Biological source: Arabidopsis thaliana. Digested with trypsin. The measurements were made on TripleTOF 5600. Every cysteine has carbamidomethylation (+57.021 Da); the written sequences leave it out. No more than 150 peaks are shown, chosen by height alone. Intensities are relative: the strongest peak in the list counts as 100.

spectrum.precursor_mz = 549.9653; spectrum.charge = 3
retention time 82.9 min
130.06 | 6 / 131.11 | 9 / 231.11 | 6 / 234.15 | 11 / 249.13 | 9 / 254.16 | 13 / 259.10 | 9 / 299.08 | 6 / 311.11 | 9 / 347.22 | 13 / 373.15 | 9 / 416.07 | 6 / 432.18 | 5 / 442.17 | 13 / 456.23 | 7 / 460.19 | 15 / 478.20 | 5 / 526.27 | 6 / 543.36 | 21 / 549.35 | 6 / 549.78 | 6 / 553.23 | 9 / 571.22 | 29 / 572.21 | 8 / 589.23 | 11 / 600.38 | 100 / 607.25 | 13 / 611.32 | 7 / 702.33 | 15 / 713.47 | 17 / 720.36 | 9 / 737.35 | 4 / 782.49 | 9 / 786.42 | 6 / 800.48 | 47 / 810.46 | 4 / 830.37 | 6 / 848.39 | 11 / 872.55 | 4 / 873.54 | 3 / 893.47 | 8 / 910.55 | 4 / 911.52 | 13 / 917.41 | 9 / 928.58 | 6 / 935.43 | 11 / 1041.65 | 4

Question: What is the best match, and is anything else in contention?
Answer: EFNSELQSLGPVLSK
Confidence in the match: 99%

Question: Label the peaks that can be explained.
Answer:
y2	234.15
a2	249.13
b4-H2O	460.19
b4	478.20
y5	543.36
b5-H2O	589.23
y6	600.38
b5	607.25
b6-H2O	702.33
y7	713.47
y8-H2O	782.49
b7-H2O	830.37
b7	848.39
y9-H2O	910.55
y9-NH3	911.52
b8-H2O	917.41
b8	935.43
y10	1041.65